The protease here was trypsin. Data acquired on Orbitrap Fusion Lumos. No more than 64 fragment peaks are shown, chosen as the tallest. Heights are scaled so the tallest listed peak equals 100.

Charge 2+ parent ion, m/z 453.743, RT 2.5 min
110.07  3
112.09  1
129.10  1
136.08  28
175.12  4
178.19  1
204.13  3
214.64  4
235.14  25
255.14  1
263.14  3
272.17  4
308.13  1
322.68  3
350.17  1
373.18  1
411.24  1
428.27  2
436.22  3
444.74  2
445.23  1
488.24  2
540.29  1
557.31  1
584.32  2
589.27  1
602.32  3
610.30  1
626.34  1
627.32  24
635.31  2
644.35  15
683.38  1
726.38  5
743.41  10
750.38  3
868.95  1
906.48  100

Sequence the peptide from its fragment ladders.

The precursor is at m/z 453.743, its charge is 2+, and its neutral mass is 905.471 Da.

The y ions, taken from the C-terminus, build up from water plus a proton (19.018):
y1 175.12: +156.10 = R
y2 272.17: +97.05 = P
y3 428.27: +156.10 = R
y4 557.31: +129.04 = E
y5 644.35: +87.04 = S
y6 743.41: +99.06 = V
From the final y ion to the full peptide (MH+): 163.07 = Y

In the b series, reading runs from the N-terminus and begins at a proton (1.007):
b2 263.14: +262.13 = a gap that could be V + Y
b3 350.17: +87.03 = S
b5 635.31: +285.14 = a gap that could be E + R, or V + W
Final b -> MH+ less water: 253.16 = a gap that could be P + R

The assignment is YVSERPR, and calculation gives its mass as 905.472 Da.

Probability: 99%
Fragment assignments: 175.12 (y1), 272.17 (y2), 428.27 (y3), 557.31 (y4), 644.35 (y5), 322.68 (y5(2+)), 743.41 (y6), 263.14 (b2), 350.17 (b3), 635.31 (b5), 255.14 (y2-NH3), 540.29 (y4-NH3), 626.34 (y5-H2O), 627.32 (y5-NH3), 726.38 (y6-NH3), 235.14 (a2), 444.74 (precursor-H2O(2+)), 445.23 (precursor-NH3(2+)), 906.48 (precursor), 373.18 (internal SER), 112.09 (imm. R-NH3), 136.08 (imm. Y)